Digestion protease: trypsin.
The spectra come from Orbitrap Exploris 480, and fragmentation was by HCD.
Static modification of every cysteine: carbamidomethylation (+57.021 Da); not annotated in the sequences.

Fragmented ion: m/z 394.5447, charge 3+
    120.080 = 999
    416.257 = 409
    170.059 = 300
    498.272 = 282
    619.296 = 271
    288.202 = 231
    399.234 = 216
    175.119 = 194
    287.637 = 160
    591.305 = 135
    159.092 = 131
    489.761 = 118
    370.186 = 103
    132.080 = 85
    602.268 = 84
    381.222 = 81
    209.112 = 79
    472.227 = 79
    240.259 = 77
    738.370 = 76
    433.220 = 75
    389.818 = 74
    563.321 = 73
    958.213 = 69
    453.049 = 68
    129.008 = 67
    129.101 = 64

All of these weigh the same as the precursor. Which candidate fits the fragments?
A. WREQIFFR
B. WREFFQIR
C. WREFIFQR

WREFFQIR, choice B.

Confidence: 0.99
Ion assignments: immonium F (120.080); immonium W (159.092); y1+ (175.119); y2+ (288.202); y3-NH3+ (399.234); y3+ (416.257); int REF (433.220); b3+ (472.227); y7-NH3++ (489.761); y7++ (498.272); y4+ (563.321); a4+ (591.305); b4-NH3+ (602.268); b4+ (619.296)